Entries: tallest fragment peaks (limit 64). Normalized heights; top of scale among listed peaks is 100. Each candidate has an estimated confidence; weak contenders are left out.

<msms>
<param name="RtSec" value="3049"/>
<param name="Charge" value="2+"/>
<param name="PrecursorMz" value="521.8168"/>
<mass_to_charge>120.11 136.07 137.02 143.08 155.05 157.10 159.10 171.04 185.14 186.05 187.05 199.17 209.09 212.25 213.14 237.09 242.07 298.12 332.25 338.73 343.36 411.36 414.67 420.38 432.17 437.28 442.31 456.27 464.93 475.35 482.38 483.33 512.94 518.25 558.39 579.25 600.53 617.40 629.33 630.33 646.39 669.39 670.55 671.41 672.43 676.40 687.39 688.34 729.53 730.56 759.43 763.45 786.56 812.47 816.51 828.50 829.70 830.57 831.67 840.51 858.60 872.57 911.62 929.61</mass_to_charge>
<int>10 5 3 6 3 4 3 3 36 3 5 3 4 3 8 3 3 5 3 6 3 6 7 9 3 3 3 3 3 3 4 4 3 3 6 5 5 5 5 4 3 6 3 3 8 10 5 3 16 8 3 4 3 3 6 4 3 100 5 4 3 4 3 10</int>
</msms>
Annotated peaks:
  185.14 y1
  411.36 y3
  558.39 y4
  672.43 y5
  729.53 y6
  830.57 y7
  929.61 y8
  213.14 b2
  858.60 b8
  812.47 y7-H2O
  911.62 y8-H2O
  840.51 b8-H2O
  120.11 F immonium
  730.56 y6 iso1
  831.67 y7 iso1
Peptide: IVTGNFILR[+10.0083] (very strong)
Formula: C42[13C]6H81N9[15N]4O12
Theoretical neutral mass: 1041.6210 Da
Precursor error: -1.9 ppm
Cleavages seen: 7 of 8
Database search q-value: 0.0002
Species: Homo sapiens
Precursor neutral mass: 1041.619 Da
Order not fixed by the main ion series: none

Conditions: Taxonomy: Homo sapiens. The study maps the human mitochondrial TOM complex interactome and identifies TRABD as a new interactor. In this dataset, HEK293 cells were treated with TRABD siRNA or non-targeting siRNA, SILAC labelled, and lysates were mixed to measure the effect of TRABD knockdown on the cellular proteome, in four biological replicates with a label switch. Conditions of this sample: strain: HEK293 Flp-In T-REx; material: whole cell lysate; medium: SILAC DMEM high glucose with 10% dialyzed FBS; time: 72 h after siRNA transfection; silac mix: TRABD siRNA versus non-targeting siRNA. Proteolytic enzyme: trypsin. Acquisition details: instrument Orbitrap Ascend, fragmentation HCD. Fragment m/z values are accurate only to about 0.5.